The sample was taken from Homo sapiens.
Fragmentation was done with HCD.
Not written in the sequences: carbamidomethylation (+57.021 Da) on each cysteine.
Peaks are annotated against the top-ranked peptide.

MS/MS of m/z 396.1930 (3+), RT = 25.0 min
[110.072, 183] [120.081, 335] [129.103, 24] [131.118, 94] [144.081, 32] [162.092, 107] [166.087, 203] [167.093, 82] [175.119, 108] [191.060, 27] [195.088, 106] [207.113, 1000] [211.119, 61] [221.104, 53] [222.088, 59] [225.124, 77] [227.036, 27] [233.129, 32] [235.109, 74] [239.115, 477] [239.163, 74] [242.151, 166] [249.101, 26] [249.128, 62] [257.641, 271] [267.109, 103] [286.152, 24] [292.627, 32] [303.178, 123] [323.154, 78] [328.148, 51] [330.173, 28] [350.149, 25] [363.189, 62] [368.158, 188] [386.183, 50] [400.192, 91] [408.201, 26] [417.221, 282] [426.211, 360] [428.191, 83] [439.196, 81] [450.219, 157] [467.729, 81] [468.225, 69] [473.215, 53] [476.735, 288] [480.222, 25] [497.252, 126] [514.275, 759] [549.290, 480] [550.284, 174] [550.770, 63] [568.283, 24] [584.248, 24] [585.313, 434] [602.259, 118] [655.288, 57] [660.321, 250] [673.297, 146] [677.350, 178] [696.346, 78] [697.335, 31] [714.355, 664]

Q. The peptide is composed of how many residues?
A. Length: 10 residues.

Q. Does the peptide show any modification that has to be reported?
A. The answer is no.

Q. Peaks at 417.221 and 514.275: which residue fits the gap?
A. The difference is 97.054, which corresponds to proline (P), residue mass 97.053.

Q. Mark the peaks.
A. 175.119 (y1 +R); 303.178 (y2 +Q); 417.221 (y3 +N); 514.275 (y4 +P); 257.641 (y4^2+); 585.313 (y5 +A); 714.355 (y6 +E); 426.211 (y7^2+ +H); 476.735 (y8^2+ +T); 235.109 (b2 +SF); 473.215 (b4 +TH); 602.259 (b5 +E); 673.297 (b6 +A); 286.152 (y2-NH3); 400.192 (y3-NH3); 497.252 (y4-NH3); 249.128 (y4-NH3^2+); 568.283 (y5-NH3); 696.346 (y6-H2O); 697.335 (y6-NH3); 467.729 (y8-H2O^2+); 468.225 (y8-NH3^2+); 584.248 (b5-H2O); 292.627 (b5-H2O^2+); 655.288 (b6-H2O); 328.148 (b6-H2O^2+); 207.113 (a2); 211.119 (internal TH-CO); 221.104 (internal TH-H2O); 239.115 (internal TH); 267.109 (internal HE); 350.149 (internal THE-H2O); 368.158 (internal THE); 386.183 (internal FTH); 439.196 (internal THEA); 110.072 (imm. H); 120.081 (imm. F)

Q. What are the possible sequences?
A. SFTHEAPNQR [firm]

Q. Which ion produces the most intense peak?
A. You are looking at a2 at m/z 207.113, which corresponds to the first 2 residues (SF), charge 1+, minus CO.

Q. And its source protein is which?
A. tRNA (34-2'-O)-methyltransferase regulator WDR6 (WDR6, Q9NNW5), residues 918 to 927.

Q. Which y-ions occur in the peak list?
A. y1, y2, y3, y4, y5, y6, y7 and y8.